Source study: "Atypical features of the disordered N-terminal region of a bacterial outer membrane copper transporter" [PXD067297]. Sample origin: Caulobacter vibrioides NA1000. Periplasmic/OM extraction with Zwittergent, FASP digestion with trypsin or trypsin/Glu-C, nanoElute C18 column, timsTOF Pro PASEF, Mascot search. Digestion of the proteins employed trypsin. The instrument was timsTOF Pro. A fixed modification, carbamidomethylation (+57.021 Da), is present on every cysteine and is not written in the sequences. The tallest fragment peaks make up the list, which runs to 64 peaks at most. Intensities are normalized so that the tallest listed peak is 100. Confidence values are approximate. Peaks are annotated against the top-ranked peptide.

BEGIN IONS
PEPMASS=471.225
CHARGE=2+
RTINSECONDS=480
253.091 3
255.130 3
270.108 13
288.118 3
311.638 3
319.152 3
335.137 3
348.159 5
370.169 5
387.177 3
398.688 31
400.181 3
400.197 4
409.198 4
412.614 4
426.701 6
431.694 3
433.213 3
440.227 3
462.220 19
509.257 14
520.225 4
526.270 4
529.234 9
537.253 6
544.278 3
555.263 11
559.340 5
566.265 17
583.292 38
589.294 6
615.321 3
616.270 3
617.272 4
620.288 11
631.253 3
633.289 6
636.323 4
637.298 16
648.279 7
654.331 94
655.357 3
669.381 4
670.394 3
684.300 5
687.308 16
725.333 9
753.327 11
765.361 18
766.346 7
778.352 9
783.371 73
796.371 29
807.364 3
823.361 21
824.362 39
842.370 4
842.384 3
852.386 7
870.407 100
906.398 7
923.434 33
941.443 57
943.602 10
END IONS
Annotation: 870.41 -> y8, 654.33 -> y6, 783.37 -> y7, 941.44 -> prec, 824.36 -> b8, 583.29 -> y5, 796.37 -> a8, 462.22 -> prec-H2O²⁺, 765.36 -> y7-H2O, 566.27 -> y5-NH3, 687.31 -> b7, 637.30 -> y6-NH3, 270.11 -> b3-H2O, 852.39 -> y8-H2O, 766.35 -> y7-NH3, 426.70 -> y8-H2O²⁺, 370.17 -> y3, 636.32 -> y6-H2O, 526.27 -> y4, 319.15 -> y6-NH3²⁺, 288.12 -> b3, 253.09 -> DH internal, 255.13 -> y4-NH3²⁺
Putative IDs: {"ASEAGRDHV": 0.99}
PTMs: none | Molecular formula: C37H60N14O15 | Intensity explained: 66% | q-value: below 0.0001 | Protein match: Zinc-finger protein (CCNA_03512, A0A0H3CDH3) | Position in protein: 112-120 | Observed mass: 940.435 Da